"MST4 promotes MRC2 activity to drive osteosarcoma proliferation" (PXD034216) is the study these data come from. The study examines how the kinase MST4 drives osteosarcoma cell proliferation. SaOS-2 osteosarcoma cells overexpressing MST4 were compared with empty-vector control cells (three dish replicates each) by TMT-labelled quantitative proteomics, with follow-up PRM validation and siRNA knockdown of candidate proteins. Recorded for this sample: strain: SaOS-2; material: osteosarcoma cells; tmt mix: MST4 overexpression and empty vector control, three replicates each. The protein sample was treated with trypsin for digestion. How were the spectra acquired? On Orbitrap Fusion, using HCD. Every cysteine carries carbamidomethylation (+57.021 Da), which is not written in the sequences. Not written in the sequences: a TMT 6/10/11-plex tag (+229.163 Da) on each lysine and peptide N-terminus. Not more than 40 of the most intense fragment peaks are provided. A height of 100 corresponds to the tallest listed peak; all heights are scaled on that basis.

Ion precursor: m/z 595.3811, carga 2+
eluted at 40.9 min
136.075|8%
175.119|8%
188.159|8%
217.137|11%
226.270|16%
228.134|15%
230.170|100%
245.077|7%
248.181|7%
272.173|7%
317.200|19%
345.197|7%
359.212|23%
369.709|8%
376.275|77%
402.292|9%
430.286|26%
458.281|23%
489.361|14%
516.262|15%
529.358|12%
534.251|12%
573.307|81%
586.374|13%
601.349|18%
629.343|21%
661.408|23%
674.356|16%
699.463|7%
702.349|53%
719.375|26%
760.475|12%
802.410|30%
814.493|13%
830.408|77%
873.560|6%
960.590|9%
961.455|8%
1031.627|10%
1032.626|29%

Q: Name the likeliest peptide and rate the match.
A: SLVGLDK
ID confidence: confident

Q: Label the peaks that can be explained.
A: 230.170 (whole tag), 317.200 (b1), 376.275 (y1), 402.292 (a2), 430.286 (b2), 529.358 (b3), 586.374 (b4), 661.408 (y4), 699.463 (b5), 760.475 (y5), 814.493 (b6), 873.560 (y6)

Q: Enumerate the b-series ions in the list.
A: b1, b2, b3, b4, b5 and b6.

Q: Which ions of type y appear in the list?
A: y1, y4, y5 and y6.

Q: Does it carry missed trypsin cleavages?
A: None.

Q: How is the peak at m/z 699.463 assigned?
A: That's b5 at m/z 699.463, in other words the first 5 residues (SLVGL), charge 1+.